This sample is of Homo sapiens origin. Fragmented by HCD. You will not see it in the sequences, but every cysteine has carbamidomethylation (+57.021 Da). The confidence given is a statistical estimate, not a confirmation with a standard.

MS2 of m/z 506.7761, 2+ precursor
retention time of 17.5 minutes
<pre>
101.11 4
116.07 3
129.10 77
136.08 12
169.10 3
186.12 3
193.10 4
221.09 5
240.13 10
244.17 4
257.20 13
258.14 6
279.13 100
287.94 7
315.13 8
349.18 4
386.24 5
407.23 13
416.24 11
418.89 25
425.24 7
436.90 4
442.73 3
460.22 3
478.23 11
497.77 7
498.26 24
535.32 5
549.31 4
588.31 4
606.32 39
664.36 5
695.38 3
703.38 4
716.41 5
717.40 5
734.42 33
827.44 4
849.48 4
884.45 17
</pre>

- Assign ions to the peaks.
  y1 +P 116.07; y2 +K 244.17; y3 +Y 407.23; y4 +K 535.32; y7 +DKA 849.48; y7++ 425.24; b4 478.23; b5 +K 606.32; y7-H2O++ 416.24; b4-H2O 460.22; b5-H2O 588.31; prec-H2O++ 497.77; prec-NH3++ 498.26; Imm-K 101.11; Imm-Y 136.08

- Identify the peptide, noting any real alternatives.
  YDKAKYKP (confidence 98%)

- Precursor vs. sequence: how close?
  Using the theoretical m/z of 506.7767, one obtains an error of -1.3 ppm.

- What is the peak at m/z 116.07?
  That's y1 at m/z 116.07, in other words the last residue (P), charge 1+.

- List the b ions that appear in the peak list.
  b4 and b5.

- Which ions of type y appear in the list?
  y1, y2, y3, y4 and y7.